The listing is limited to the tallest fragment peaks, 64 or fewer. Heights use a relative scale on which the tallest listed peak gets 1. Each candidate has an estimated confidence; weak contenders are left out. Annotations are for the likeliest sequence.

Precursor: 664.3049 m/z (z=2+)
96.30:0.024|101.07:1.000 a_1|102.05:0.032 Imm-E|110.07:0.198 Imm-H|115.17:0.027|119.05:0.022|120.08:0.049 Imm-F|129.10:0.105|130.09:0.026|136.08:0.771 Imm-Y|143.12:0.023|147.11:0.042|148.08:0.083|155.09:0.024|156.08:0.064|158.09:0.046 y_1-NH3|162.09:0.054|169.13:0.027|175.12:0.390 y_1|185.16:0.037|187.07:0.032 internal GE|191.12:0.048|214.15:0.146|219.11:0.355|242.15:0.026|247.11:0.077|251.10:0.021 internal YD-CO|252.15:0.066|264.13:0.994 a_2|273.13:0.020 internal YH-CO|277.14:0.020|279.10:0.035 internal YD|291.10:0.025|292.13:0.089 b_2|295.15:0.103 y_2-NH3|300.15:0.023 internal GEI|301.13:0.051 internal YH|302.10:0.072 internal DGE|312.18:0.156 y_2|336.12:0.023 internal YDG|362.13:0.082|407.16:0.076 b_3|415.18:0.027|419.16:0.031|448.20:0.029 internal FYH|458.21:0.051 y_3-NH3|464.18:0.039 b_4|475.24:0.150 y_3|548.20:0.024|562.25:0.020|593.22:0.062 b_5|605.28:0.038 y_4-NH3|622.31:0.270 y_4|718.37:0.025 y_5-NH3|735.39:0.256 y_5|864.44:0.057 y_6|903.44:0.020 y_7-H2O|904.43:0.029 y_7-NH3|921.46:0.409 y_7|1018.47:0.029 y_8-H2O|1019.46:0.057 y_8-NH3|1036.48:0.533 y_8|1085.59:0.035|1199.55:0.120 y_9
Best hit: [+57.0215]-AYDGEIFYHR [0.90]
PTMs: carbamidomethylation on the N-terminus | Chemical formula: C61H82N16O18 | Mass error: -3.1 ppm | Intensity explained: 80% | Measured neutral mass: 1326.595 Da | Stretches of unproven order: none

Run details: Organism of origin: Escherichia coli. The proteins were cleaved with trypsin. Data were collected with HCD fragmentation on Q Exactive.